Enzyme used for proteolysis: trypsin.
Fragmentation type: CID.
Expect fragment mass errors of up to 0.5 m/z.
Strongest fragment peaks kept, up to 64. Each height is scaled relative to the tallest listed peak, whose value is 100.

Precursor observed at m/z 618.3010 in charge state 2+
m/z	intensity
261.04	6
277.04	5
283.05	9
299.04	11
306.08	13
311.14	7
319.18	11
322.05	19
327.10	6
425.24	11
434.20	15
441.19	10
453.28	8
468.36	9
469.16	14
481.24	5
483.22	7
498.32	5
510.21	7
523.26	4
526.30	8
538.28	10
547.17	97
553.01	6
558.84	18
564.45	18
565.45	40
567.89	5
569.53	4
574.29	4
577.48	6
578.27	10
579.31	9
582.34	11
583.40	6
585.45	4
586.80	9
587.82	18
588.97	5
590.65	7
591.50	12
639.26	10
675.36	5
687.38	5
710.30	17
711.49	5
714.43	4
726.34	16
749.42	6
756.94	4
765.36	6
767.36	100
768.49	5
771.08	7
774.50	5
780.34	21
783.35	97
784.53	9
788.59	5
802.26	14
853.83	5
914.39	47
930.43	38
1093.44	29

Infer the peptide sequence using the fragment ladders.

Precursor neutral mass is 1234.587 Da (m/z 618.3010, charge state 2+).

y series, reading in from the C-terminus, initial value water plus a proton (19.018):
y? 319.18: +300.16 = a gap (could be H + Y, or N + W, in either order)
y? 434.20: +115.02 = D
y? 710.30: +276.10 = a gap (could be E + F, or E + M(+15.99), or L/I + Y, in either order)
y? 767.36: +57.06 = G
y? 930.43: +163.07 = Y
y? 1093.44: +163.01 = Y
Last y -> MH+ (whole peptide): 142.15 = tentatively A + A

b ladder (N-terminus first), start = proton (1.007):
b? 306.08: +305.07 = a gap of unknown composition
b? 469.16: +163.08 = Y
b? 526.30: +57.14 = G
b? 639.26: +112.96 = L/I
b? 802.26: +163.00 = Y

These singly charged ions give only part of the sequence: [gap 142.15]YYGLYD[gap 300.16]. I and L are not distinguished.

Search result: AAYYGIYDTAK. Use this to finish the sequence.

Gap 142.15 -> AA (142.074)
Gap 300.16 -> TAK (300.180)
Total: 1234.587 Da calculated, 1234.587 Da from the precursor.

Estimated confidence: 99%
What each peak is: y7 at 767.36; y9²⁺ at 547.17; y8 at 930.43; y9 at 1093.44; y6 at 710.30; y4 at 434.20; b7 at 802.26; b4 at 469.16; b3 at 306.08; y5²⁺ at 299.04; y3 at 319.18; a4 at 441.19; b6 at 639.26; b5 at 526.30; y7-H2O at 749.42; y7+i at 768.49; y6+i at 711.49